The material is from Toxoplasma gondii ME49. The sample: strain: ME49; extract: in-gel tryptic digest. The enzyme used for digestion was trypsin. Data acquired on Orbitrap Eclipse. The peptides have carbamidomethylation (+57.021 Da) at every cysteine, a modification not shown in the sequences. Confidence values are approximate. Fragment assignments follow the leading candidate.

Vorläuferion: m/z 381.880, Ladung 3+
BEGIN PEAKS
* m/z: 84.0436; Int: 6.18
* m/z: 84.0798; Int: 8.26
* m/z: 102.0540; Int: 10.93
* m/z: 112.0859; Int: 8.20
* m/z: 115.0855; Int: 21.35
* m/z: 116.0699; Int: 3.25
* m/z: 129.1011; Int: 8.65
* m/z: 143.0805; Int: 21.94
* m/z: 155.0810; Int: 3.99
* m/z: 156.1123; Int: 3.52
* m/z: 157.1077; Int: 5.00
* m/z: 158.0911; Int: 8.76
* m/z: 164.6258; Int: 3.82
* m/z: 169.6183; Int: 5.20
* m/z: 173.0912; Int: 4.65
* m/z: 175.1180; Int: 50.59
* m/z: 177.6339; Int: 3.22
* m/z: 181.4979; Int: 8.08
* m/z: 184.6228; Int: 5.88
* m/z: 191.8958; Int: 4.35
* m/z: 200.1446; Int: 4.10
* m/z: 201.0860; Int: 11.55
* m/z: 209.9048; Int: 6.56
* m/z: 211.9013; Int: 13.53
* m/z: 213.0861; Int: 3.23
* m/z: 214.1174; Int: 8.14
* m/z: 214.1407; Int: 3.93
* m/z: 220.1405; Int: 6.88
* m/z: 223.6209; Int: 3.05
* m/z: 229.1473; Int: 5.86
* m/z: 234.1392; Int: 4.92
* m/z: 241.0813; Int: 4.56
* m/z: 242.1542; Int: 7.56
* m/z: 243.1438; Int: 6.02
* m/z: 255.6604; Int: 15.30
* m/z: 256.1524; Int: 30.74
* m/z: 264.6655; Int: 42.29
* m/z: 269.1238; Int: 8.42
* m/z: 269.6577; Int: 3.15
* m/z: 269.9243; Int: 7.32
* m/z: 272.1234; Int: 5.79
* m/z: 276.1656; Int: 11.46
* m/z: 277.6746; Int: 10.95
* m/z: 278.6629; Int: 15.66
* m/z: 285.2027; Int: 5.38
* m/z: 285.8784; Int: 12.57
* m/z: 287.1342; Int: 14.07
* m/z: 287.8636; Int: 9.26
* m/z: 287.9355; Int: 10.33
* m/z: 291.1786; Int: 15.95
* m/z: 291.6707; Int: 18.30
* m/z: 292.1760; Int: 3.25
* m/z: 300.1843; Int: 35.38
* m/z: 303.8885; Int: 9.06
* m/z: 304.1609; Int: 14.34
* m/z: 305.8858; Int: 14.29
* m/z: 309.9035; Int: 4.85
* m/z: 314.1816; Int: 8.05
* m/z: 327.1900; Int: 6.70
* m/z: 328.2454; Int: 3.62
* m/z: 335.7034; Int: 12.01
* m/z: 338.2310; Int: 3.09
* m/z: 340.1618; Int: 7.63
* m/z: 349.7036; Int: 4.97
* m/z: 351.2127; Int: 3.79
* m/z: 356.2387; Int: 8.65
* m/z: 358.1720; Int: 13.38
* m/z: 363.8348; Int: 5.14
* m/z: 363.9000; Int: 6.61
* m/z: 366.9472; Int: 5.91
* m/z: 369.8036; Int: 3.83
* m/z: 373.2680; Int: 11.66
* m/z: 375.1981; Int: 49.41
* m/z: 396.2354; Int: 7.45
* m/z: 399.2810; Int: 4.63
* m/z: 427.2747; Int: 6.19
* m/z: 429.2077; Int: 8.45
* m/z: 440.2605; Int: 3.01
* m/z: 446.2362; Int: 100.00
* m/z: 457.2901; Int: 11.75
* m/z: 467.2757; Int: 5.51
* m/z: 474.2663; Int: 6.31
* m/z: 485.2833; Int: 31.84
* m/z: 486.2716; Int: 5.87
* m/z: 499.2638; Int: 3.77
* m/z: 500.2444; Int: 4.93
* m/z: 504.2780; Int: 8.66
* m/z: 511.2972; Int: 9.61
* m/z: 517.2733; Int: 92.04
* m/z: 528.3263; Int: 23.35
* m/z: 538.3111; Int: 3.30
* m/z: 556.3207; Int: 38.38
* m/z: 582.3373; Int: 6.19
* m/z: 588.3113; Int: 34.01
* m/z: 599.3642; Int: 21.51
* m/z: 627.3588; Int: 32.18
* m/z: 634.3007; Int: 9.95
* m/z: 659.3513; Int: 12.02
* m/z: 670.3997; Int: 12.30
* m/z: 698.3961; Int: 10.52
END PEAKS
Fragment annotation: 175.1180: y1 +R; 304.1609: y2 +E; 375.1981: y3 +A; 446.2362: y4 +A; 223.6209: y4 2+; 517.2733: y5 +A; 588.3113: y6 +A; 659.3513: y7 +A; 285.2027: b2 +RK; 356.2387: b3 +A; 485.2833: b4 +E; 243.1438: b4 2+; 556.3207: b5 +A; 278.6629: b5 2+; 627.3588: b6 +A; 314.1816: b6 2+; 698.3961: b7 +A; 349.7036: b7 2+; 157.1077: y1-H2O; 158.0911: y1-NH3; 287.1342: y2-NH3; 358.1720: y3-NH3; 429.2077: y4-NH3; 499.2638: y5-H2O; 500.2444: y5-NH3; 338.2310: b3-H2O; 169.6183: b3-H2O 2+; 467.2757: b4-H2O; 234.1392: b4-H2O 2+; 538.3111: b5-H2O; 269.6577: b5-H2O 2+; 328.2454: a3; 457.2901: a4; 528.3263: a5; 599.3642: a6; 670.3997: a7; 115.0855: int AA-CO; 143.0805: int AA; 173.0912: int AE-CO; 201.0860: int AE; 214.1174: int AAA; 272.1234: int AEA; 84.0436: imm. E-H2O; 84.0798: imm. K-NH3; 102.0540: imm. E; 112.0859: imm. R-NH3
Proposed peptides: {"RKAEAAAAAER": "99%"}
Formula: C46H82N18O16; Intensity explained: 61%; Bond coverage: 9 of 10; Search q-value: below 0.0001; Precursor neutral mass: 1142.618 Da; Stretches of unproven order: R1-K2